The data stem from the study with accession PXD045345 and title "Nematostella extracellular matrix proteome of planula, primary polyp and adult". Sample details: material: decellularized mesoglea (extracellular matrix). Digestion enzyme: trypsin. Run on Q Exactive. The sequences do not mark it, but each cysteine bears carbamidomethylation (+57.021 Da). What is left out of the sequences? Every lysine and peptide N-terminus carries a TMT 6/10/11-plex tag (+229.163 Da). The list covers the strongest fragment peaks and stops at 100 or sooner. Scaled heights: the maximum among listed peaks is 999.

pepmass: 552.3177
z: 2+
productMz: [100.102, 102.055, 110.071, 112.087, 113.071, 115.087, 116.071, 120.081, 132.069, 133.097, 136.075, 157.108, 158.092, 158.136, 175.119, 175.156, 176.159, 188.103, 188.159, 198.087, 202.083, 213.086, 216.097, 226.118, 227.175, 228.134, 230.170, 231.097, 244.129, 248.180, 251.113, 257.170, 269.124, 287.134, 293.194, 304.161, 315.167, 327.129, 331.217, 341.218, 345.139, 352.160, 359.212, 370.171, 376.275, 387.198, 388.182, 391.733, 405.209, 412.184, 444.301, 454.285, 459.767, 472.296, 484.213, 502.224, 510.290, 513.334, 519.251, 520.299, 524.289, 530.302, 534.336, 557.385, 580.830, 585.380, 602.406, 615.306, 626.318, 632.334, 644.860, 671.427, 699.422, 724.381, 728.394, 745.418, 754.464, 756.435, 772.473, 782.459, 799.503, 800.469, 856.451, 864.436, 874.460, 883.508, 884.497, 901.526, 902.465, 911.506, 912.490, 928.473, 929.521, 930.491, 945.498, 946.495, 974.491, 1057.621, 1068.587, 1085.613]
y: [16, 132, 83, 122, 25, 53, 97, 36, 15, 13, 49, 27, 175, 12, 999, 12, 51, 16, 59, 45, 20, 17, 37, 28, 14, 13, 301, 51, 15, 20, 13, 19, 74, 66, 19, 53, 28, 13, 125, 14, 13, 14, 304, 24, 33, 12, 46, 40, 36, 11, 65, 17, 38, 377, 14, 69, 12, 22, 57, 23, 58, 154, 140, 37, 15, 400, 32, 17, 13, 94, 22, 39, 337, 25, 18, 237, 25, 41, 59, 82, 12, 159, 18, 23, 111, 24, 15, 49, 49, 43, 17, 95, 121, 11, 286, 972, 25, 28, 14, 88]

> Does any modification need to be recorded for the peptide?
Nope.

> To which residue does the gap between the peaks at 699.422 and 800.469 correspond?
Subtraction gives 101.047, which matches the residue mass of threonine (T) (101.048).

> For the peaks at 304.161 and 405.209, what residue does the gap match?
The peaks are 101.048 apart, matching threonine (T) with residue mass 101.048.

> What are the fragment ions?
  175.119 y1
  304.161 y2
  405.209 y3
  519.251 y4
  632.334 y5
  745.418 y6
  359.212 b1
  472.296 b2
  585.380 b3
  699.422 b4
  800.469 b5
  157.108 y1-H2O
  158.092 y1-NH3
  287.134 y2-NH3
  387.198 y3-H2O
  388.182 y3-NH3
  502.224 y4-NH3
  615.306 y5-NH3
  728.394 y6-NH3
  454.285 b2-H2O
  782.459 b5-H2O
  911.506 b6-H2O
  912.490 b6-NH3
  331.217 a1
  444.301 a2
  557.385 a3
  671.427 a4
  772.473 a5
  188.103 int NT-CO
  198.087 int NT-H2O
  213.086 int TE-H2O
  216.097 int NT
  227.175 int LL
  228.134 int LN
  231.097 int TE
  327.129 int NTE-H2O
  341.218 int LLN
  345.139 int NTE
  102.055 imm E
  112.087 imm R-NH3
  230.170 cleaved tag

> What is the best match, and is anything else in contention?
ELLNTER [near certain]

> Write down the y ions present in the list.
y1, y2, y3, y4, y5 and y6.